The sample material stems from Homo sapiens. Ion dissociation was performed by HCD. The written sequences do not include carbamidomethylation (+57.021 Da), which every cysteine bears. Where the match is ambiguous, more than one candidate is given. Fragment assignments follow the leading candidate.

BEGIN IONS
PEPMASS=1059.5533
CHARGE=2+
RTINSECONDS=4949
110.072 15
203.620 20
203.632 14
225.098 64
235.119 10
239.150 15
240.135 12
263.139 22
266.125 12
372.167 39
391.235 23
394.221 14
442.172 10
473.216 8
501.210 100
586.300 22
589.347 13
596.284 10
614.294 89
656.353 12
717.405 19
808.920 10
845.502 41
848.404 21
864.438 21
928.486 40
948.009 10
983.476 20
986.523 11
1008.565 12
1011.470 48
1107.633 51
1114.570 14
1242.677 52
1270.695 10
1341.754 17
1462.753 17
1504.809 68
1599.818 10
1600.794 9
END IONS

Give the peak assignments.
263.139,y2
391.235,y3
656.353,y5
1107.633,y10
1270.695,y11
1504.809,y13
225.098,b2
372.167,b3
501.210,b4
614.294,b5
848.404,b7
1011.470,b8
1462.753,b13
1599.818,b14
864.438,b15(2+)
928.486,b16(2+)
596.284,b5-H2O
473.216,a4
586.300,a5
983.476,a8
235.119,internal PH
266.125,internal HQ
394.221,internal HQK
589.347,internal PGLLAH
110.072,imm H

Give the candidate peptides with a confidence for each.
1) SHFELPHYPGLLAHQKPF (99%)

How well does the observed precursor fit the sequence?
The error is +3.5 ppm, given a calculated m/z of 1059.5496.

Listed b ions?
b2, b3, b4, b5, b7, b8, b13, b14, b15 and b16.